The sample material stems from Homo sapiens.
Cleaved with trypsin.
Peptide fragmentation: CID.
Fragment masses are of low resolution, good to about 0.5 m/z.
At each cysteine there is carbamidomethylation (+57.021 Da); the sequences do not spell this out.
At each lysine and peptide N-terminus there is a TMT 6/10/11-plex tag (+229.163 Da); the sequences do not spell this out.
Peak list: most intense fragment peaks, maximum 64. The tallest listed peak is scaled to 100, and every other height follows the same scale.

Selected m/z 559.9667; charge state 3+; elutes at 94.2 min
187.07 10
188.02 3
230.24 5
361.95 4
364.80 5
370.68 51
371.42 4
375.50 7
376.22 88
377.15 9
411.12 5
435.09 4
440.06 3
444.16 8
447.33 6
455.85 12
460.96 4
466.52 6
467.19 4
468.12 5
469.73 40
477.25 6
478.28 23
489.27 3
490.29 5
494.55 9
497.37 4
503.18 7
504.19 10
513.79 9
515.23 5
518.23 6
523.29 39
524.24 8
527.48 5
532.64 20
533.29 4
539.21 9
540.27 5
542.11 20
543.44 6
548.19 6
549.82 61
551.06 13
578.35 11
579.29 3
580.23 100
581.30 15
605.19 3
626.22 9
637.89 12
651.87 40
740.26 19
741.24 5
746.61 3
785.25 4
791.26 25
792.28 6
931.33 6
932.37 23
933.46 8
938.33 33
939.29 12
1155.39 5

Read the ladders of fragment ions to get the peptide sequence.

A neutral mass of 1676.878 Da follows from the precursor at m/z 559.9667 with charge 3+.

y fragments, read from the C-terminus, starting with one water and one proton (19.018):
y1 376.22: +357.20 = K(+229.16)
y2 523.29: +147.07 = F
y3 580.23: +56.94 = G
y4 740.26: +160.03 = C(+57.02)
From the last y ion up to MH+: 937.63 = residues not identified by this step

The b series goes from the N-terminus, and its starting value is a proton (1.007):
b2 490.29: +489.28 = a gap consistent with E + M, or F + L/I, or L/I + M(+15.99), or P + Y, after taking off the terminal +229.16
b3 605.19: +114.90 = D
b4 791.26: +186.07 = W
b5 938.33: +147.07 = F
b7 1155.39: +217.06 = a gap consistent with C(+57.02) + G
Last b ion to whole peptide (MH+, less water): 504.48 = a gap consistent with F + K(+229.16), or K(+229.16) + M(+15.99)

Together the steps give {489.28}DWFCGFK, with each open stretch written as its mass.

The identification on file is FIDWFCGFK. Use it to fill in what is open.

(+229.16)-FI accounts for the 489.28 gap (calc. 489.315).
Its calculated mass is 1676.879 Da, and the precursor gives 1676.878.

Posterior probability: 99%
Fragment annotation:
580.23,y3
376.22,y1
549.82,b6++
370.68,y4++
469.73,b5++
651.87,b8++
523.29,y2
938.33,b5
791.26,b4
740.26,y4
581.30,y3 isotope
939.29,b5 isotope
578.35,b7++
524.24,y2 isotope
444.16,y5++
792.28,b4 isotope
1155.39,b7
741.24,y4 isotope
490.29,b2
605.19,b3